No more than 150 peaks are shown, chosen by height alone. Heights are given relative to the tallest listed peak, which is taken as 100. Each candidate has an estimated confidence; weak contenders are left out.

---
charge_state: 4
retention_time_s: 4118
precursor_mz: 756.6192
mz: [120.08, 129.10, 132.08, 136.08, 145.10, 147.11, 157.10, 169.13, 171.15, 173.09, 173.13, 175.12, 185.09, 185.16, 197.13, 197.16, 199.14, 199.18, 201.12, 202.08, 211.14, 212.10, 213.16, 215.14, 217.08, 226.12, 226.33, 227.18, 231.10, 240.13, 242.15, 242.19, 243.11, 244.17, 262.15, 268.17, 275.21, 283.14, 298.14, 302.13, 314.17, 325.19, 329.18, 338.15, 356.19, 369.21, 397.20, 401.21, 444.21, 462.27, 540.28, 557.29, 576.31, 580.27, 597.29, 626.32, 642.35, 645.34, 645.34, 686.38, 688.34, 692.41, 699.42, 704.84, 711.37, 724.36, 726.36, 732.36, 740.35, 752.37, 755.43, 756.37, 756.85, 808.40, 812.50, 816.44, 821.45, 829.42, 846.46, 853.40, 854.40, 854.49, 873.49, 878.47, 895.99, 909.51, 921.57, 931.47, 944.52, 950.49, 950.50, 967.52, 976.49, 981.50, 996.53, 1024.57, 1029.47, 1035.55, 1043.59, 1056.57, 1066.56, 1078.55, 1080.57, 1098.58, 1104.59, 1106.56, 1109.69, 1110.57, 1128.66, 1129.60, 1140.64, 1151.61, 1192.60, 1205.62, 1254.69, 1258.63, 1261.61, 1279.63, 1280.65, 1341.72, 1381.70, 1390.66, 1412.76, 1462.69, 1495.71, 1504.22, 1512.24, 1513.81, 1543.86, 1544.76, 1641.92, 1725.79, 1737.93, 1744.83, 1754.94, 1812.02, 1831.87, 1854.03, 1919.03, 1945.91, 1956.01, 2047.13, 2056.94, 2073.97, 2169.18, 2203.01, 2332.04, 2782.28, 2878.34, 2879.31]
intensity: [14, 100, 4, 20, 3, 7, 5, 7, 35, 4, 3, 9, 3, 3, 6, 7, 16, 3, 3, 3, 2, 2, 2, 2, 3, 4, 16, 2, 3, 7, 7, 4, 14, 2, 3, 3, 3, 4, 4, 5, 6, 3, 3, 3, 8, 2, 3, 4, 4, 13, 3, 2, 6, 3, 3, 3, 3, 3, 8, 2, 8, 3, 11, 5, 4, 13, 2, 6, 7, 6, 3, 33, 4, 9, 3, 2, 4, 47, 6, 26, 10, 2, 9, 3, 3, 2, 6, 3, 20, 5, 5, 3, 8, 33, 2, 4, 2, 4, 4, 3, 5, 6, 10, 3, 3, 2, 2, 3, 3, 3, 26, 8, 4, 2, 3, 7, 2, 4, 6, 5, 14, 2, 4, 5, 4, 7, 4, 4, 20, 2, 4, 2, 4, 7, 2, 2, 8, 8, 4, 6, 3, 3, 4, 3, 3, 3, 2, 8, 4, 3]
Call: KLLEAHEEQNSEAYTEAVKEFDSISR - 0.99
Elemental formula: C130H203N35O48 | Intensity explained: 30% | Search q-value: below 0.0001 | Organism: Rattus norvegicus | Order taken from the database: K1-L2, L3-H6, F21-D22, S23-I24
Peaks accounted for:
120.08: F immonium
136.08: Y immonium
169.13: b3-H2O^2
175.12: y1
242.19: b2
262.15: y2
302.13: internal TEA
338.15: internal EAH
462.27: y4
576.31: y10^2
692.41: b6
704.84: b12^2
724.36: y6
740.35: b13^2
752.37: precursor-NH3^4
808.40: y14^2
821.45: b7
853.40: y7
950.49: b8
981.50: y8
1078.55: b9
1080.57: y9
1151.61: y10
1192.60: b10
1261.61: b11-H2O
1279.63: b11
1280.65: y11
1381.70: y12
1390.66: b12-H2O
1462.69: b13-NH3
1512.24: precursor^2
1544.76: y13
1744.83: y15
1831.87: y16
1945.91: y17
2056.94: y18-NH3
2073.97: y18
2203.01: y19
2332.04: y20
2782.28: y24
2878.34: y25-NH3
Another precursor seems to contribute: VVDSLQLTASNPVATPVDWKK, charge 3, m/z 756.75; its peaks: y1 147.11, b2 199.14, y2 275.21, b3 314.17, b4 401.21, b6 642.35, b7 755.43, y8 944.52, y9 1043.59, y10 1140.64, y11 1254.69, y12 1341.72, y13 1412.76, y14 1513.81, y16 1754.94

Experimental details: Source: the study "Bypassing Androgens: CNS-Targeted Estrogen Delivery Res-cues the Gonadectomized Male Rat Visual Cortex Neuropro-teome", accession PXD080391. The sample material stems from Rattus norvegicus. Sample conditions: strain: Brown Norway; material: visual cortex; treatment: orchiectomy. The digestion used trypsin. The instrument used was Orbitrap Exploris 480.